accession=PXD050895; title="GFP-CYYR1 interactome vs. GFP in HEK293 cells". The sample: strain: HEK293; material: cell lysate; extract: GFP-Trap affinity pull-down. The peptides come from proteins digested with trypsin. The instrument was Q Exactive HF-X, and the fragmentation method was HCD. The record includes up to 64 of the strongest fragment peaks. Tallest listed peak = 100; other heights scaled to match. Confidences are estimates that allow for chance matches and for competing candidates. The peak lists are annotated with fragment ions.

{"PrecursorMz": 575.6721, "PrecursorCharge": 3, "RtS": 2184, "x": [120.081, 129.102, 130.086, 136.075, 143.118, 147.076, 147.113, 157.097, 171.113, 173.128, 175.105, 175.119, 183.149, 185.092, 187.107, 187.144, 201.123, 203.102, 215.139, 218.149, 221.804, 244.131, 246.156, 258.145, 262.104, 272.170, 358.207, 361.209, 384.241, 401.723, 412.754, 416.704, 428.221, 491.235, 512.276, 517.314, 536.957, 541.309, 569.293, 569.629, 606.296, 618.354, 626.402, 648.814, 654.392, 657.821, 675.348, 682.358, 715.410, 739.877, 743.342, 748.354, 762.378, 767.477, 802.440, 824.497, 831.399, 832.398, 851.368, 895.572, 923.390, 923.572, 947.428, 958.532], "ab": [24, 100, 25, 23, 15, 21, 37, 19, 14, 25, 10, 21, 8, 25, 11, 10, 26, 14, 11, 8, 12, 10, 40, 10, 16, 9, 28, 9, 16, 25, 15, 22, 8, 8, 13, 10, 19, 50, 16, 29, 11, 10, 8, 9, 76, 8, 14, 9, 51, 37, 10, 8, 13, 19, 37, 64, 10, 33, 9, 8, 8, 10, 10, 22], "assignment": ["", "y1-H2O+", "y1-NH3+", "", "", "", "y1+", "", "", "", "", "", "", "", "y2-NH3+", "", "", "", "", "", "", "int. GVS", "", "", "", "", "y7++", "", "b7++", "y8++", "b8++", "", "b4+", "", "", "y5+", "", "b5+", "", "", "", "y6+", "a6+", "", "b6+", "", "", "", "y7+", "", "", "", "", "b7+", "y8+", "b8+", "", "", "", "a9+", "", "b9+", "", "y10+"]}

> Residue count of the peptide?
The peptide is 17 residues long.

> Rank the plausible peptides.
{"REAALILGVSPTANKGK": 0.99}

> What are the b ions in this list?
b4, b5, b6, b7, b8 and b9.

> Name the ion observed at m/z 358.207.
The identity of the m/z 358.207 peak is y7++: the last 7 residues (PTANKGK), charge 2+.

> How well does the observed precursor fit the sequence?
m/z calculated: 575.6721. Resulting error: 0.0 ppm.

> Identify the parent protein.
Mitochondrial import inner membrane translocase subunit TIM14 (DNAJC19, Q96DA6), residues 61 to 77.